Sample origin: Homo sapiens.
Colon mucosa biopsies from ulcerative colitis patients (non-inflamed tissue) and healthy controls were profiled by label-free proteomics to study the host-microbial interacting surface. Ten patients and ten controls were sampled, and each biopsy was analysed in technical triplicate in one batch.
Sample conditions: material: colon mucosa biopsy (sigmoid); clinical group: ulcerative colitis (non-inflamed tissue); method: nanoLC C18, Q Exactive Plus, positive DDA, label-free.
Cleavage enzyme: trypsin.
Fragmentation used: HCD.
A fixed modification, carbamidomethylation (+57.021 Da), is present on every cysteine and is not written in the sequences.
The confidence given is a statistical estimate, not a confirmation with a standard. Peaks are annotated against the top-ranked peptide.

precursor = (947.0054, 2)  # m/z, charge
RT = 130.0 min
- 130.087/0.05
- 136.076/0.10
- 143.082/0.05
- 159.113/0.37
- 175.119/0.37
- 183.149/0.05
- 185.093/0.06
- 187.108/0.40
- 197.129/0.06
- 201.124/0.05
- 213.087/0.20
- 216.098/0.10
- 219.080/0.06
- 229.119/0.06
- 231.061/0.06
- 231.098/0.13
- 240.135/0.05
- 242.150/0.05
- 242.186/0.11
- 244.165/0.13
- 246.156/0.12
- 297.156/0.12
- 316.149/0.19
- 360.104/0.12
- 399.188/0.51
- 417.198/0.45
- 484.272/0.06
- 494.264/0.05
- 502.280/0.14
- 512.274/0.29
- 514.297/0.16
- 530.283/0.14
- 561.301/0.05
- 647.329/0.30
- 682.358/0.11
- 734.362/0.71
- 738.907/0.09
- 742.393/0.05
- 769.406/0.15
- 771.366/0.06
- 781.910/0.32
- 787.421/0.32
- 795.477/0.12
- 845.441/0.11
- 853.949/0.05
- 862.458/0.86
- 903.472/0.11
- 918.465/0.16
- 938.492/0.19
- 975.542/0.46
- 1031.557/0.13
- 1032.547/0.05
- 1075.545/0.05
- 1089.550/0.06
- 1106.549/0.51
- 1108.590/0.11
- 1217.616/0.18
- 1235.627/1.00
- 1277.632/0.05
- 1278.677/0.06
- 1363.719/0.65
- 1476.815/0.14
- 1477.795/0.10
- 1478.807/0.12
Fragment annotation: 175.119 [y1 +R], 246.156 [y2 +A], 647.329 [y6], 734.362 [y7 +S], 862.458 [y8 +K], 975.542 [y9 +I], 1235.627 [y11 +EM], 1363.719 [y12 +K], 682.358 [y12++], 1476.815 [y13 +L], 738.907 [y13++], 853.949 [y15++ +ET], 187.108 [b2 +SV], 316.149 [b3 +E], 417.198 [b4 +T], 530.283 [b5 +L], 787.421 [b7 +KE], 918.465 [b8 +M], 1089.550 [y10-NH3], 1217.616 [y11-H2O], 399.188 [b4-H2O], 512.274 [b5-H2O], 769.406 [b7-H2O], 159.113 [a2], 938.492 [p-NH3++], 201.124 [internal VE-CO], 213.087 [internal ET-H2O], 229.119 [internal VE], 231.098 [internal ET], 242.186 [internal LK]
Call: SVETLKEMIKSGMNVAR (99%)
Modifications: none | Calculated mass: 1891.9860 Da | From protein: Pyruvate kinase PKM (PKM, P14618) | Protein's organism: Homo sapiens | Stretches of unproven order: S1-V2, G12-V15